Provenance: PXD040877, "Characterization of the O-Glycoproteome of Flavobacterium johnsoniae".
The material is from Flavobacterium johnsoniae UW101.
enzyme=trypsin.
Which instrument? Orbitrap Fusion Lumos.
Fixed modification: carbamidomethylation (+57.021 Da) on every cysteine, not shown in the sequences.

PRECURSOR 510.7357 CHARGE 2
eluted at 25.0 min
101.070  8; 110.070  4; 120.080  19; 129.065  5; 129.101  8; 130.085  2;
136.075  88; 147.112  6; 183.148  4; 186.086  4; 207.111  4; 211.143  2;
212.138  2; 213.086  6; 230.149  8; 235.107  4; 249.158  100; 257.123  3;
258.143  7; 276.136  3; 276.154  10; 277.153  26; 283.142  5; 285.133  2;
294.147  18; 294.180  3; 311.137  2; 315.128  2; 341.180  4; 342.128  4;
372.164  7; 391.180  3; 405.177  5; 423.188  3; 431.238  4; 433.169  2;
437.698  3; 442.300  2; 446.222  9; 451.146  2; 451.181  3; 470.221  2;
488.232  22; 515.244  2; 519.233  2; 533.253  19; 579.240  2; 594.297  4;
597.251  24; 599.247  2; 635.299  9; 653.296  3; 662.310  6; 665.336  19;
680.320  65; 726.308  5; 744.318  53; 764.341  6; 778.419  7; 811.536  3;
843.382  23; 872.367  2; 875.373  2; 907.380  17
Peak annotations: y1 +K at 147.112 | y2 +M(ox) at 294.147 | y3 +E at 423.188 | y5 +SS at 597.251 | y6 +F at 744.318 | y7 +Y at 907.380 | b2 +IY at 277.153 | y1-H2O at 129.101 | y1-NH3 at 130.085 | y2-CH4SO at 230.149 | y2-H2O at 276.136 | y3-H2O at 405.177 | y4-CH4SO at 446.222 | y5-CH4SO at 533.253 | y5-H2O at 579.240 | y6-CH4SO at 680.320 | y6-H2O at 726.308 | y7-CH4SO at 843.382 | a2 at 249.158 | int(FS-CO) at 207.111 | int(FS) at 235.107 | int(YF-CO) at 283.142 | int(YF) at 311.137 | int(SSEM(ox)) at 451.146 | int(FSSE) at 451.181 | immonium F at 120.080 | immonium Y at 136.075
Proposed peptide: IYFSSEM(ox)K - 0.99
Modifications: oxidation on M7
Theoretical neutral mass: 1019.4634 Da
Intensity explained: 74%
Bonds covered: 6 of 7
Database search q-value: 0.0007
Protein match: asparagine synthase (glutamine-hydrolyzing) (Fjoh_2252, A5FHP0)
Taxon: Flavobacterium johnsoniae
Measured neutral mass: 1019.457 Da
Order not shown by the fragments: none